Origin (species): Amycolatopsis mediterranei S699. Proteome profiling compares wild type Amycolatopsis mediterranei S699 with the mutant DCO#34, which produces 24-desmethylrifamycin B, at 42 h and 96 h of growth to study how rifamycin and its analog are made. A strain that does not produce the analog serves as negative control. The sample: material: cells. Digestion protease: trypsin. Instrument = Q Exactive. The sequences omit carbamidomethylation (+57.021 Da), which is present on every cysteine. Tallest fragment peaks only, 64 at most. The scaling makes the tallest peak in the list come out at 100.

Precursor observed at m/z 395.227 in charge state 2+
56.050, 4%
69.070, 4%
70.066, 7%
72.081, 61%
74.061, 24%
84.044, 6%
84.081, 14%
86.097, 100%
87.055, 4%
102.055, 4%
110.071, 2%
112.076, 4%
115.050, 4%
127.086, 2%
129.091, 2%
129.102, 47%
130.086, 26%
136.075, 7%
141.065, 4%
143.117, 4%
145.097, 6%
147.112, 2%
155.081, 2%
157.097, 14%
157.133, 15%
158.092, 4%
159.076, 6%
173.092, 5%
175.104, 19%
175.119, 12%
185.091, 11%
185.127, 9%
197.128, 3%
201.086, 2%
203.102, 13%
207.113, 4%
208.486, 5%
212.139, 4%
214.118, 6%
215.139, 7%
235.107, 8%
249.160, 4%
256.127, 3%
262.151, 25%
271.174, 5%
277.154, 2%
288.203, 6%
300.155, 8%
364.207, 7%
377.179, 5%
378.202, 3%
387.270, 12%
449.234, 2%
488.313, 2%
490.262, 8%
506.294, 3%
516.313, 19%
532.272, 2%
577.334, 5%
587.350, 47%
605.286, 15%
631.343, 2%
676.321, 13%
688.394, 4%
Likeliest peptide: TTAEVLR (prob. 99%)
Mods: none
Formula: C33H60N10O12
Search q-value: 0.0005
Protein match: Cyclic pyranopterin monophosphate synthase (moaC, A0A9R0P6Q7)
Residues: 36-42
Organism: Amycolatopsis mediterranei
Neutral mass: 788.439 Da
Order not shown by the fragments: none
Assigned peaks:
56.050, 4% = ?
69.070, 4% = ?
70.066, 7% = ?
72.081, 61% = V immonium
74.061, 24% = a1+
84.044, 6% = E-H2O immonium
84.081, 14% = ?
86.097, 100% = L/I immonium
87.055, 4% = ?
102.055, 4% = E immonium
110.071, 2% = ?
112.076, 4% = ?
115.050, 4% = ?
127.086, 2% = ?
129.091, 2% = ?
129.102, 47% = ?
130.086, 26% = ?
136.075, 7% = ?
141.065, 4% = ?
143.117, 4% = ?
145.097, 6% = internal TA-CO
147.112, 2% = ?
155.081, 2% = internal TA-H2O
157.097, 14% = ?
157.133, 15% = ?
158.092, 4% = y1-NH3+
159.076, 6% = ?
173.092, 5% = internal TA
175.104, 19% = ?
175.119, 12% = y1+
185.091, 11% = b2-H2O+
185.127, 9% = ?
197.128, 3% = ?
201.086, 2% = internal AE
203.102, 13% = b2+
207.113, 4% = ?
208.486, 5% = ?
212.139, 4% = ?
214.118, 6% = ?
215.139, 7% = ?
235.107, 8% = ?
249.160, 4% = ?
256.127, 3% = b3-H2O+
262.151, 25% = ?
271.174, 5% = y2-NH3+
277.154, 2% = ?
288.203, 6% = y2+
300.155, 8% = internal AEV
364.207, 7% = ?
377.179, 5% = ?
378.202, 3% = ?
387.270, 12% = y3+
449.234, 2% = ?
488.313, 2% = ?
490.262, 8% = ?
506.294, 3% = ?
516.313, 19% = y4+
532.272, 2% = ?
577.334, 5% = ?
587.350, 47% = y5+
605.286, 15% = ?
631.343, 2% = ?
676.321, 13% = ?
688.394, 4% = y6+